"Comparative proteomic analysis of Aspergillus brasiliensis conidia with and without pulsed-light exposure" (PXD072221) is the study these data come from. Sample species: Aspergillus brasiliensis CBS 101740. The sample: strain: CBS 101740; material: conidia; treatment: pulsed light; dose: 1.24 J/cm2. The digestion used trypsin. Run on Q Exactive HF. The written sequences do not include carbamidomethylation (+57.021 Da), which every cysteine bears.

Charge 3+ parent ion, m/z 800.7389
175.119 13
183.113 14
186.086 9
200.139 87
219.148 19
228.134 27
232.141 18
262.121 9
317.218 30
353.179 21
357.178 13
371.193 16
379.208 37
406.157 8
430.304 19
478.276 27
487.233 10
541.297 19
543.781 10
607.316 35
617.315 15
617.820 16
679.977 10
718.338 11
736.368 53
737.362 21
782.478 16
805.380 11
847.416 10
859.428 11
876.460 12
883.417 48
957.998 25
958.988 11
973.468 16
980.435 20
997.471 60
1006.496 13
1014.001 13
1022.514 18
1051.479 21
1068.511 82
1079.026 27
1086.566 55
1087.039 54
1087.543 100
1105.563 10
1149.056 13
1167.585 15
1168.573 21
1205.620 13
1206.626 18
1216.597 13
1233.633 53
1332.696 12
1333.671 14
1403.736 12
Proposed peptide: NLEEYRPALFVANFEEVFGR [firm, 99%]
Mods: none
Elemental formula: C111H162N28O32
Calculated mass: 2399.1910 Da
Error: +1.6 ppm
Share of listed intensity explained: 74%
Cleavages seen: 17 of 19
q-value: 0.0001
Source protein: Nephrocystin 3-like N-terminal domain-containing protein (ASPBRDRAFT_162737, A0A1L9U5M6)
Residues: 1554-1573
Stretches of unproven order: N1-L2, P7-A8
Ion assignments: y1 = 175.119, y2 = 232.141, y3 = 379.208, y4 = 478.276, y5 = 607.316, y6 = 736.368, y7 = 883.417, y8 = 997.471, y9 = 1068.511, y10 = 1167.585, y15++ = 876.460, y16++ = 957.998, y17++ = 1022.514, y18++ = 1087.039, b2 = 228.134, b3 = 357.178, b6 = 805.380, b8 = 973.468, b8++ = 487.233, b9 = 1086.566, b9++ = 543.781, b10 = 1233.633, b10++ = 617.315, b11 = 1332.696, b12 = 1403.736, y8-NH3 = 980.435, y9-NH3 = 1051.479, y17-NH3++ = 1014.001, b10-NH3 = 1216.597, a2 = 200.139, internal AN = 186.086, internal NF = 262.121, internal FEE = 406.157, b10++ M+1 = 617.820, y18++ M+1 = 1087.543